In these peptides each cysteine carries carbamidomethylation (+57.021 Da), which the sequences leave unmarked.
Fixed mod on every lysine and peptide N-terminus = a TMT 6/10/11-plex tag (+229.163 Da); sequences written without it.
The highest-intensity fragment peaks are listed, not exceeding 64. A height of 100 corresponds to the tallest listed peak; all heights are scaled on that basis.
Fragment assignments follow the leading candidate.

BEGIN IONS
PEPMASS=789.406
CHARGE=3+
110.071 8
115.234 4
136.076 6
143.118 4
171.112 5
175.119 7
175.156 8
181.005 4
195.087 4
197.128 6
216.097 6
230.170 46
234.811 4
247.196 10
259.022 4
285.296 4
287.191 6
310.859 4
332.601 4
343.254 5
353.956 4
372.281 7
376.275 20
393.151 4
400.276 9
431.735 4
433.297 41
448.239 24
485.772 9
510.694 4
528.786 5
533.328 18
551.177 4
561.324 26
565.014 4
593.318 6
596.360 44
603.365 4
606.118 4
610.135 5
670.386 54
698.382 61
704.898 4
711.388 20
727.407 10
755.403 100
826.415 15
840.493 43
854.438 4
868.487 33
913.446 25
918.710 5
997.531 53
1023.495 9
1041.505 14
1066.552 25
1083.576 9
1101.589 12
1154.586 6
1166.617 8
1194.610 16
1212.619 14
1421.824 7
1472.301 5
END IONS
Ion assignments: y1 = 376.275 | y2 = 433.297 | y3 = 596.360 | y4 = 711.388 | y5 = 826.415 | y6 = 913.446 | y7 = 1041.505 | y8 = 1154.586 | b1 = 448.239 | b2 = 561.324 | b3 = 698.382 | b4 = 755.403 | b5 = 868.487 | b6 = 997.531 | b8 = 1212.619 | y7-H2O = 1023.495 | b7-H2O = 1066.552 | b8-H2O = 1194.610 | a2 = 533.328 | a3 = 670.386 | a4 = 727.407 | a5 = 840.493 | int(GL-CO) = 143.118 | int(GL) = 171.112 | int(HG) = 195.087 | int(SQ) = 216.097 | imm. H = 110.071 | imm. Y = 136.076 | whole tag = 230.170
Ranking:
  W[Dioxidation]LHGLESQIQSDDYGK (fairly confident)
PTMs: dioxidation on W1
Formula: C99[13C]8H162N24[15N]2O34
Calculated monoisotopic mass: 2365.1956 Da
Cleavages seen: 14 of 15
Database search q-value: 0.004
Protein: Spectrin beta chain, non-erythrocytic 1 (Sptbn1, Q62261)
Species: Mus musculus
Measured neutral mass: 2365.196 Da
Residues the ladder does not order: S7-Q8

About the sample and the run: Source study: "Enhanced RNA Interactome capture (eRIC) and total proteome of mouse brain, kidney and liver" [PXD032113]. Derived from Mus musculus. Experimental condition: strain: C57BL/6J; genotype: wild type. Proteolysis: trypsin. Source instrument: Orbitrap Fusion Lumos.